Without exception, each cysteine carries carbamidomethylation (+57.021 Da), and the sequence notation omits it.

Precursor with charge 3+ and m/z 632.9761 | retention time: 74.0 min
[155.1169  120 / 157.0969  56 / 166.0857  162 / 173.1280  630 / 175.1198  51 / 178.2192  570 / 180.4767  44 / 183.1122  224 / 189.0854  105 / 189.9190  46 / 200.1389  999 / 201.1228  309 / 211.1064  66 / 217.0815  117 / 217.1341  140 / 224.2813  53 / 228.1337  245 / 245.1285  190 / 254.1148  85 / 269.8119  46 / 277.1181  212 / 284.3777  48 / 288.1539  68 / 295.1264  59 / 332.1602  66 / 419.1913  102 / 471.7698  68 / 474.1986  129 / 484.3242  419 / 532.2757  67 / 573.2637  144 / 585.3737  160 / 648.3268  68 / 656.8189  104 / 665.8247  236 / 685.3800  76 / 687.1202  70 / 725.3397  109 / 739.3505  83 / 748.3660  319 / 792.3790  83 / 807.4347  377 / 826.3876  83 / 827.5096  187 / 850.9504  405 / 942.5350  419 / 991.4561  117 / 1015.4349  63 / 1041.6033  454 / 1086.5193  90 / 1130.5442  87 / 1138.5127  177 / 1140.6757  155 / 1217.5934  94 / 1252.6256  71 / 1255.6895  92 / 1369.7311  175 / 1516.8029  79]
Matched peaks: 166.09 (y1+), 200.14 (a2+), 211.11 (b2-NH3+), 228.13 (b2+), 277.12 (y2-H2O+), 288.15 (internal-LSS), 295.13 (y2+), 332.16 (internal-SPF), 419.19 (y6-NH3++), 725.34 (y5+), 739.35 (y11-H2O++), 748.37 (y11++), 826.39 (y13-H2O++), 991.46 (y7+), 1138.51 (y8+)
Top hit: NLSSPFIFHEK(gg)TSEF (confidence 99%)
Chemical formula: C87H125N21O27
Precursor mass error: +0.6 ppm
Share of listed intensity explained: 28%
Backbone bonds with an ion: 7 of 14
Source protein: Cationic amino acid transporter 2 (SLC7A2, P52569)
Location: 644-658
Residues the ladder does not order: N1-L2, P5-I7, H9-E10, K11-S13

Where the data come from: The sample originates from Homo sapiens. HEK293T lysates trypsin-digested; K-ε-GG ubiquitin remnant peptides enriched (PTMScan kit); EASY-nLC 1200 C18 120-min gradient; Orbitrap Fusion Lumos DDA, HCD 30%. Recorded for this sample: strain: HEK293T; material: cells; genotype: mysterin ATPase mutant (K2426A/K2775A) overexpression; extract: K-ε-GG ubiquitin remnant peptide enrichment. Proteins were digested with trypsin. The spectra come from Orbitrap Fusion Lumos, and fragmentation was by HCD.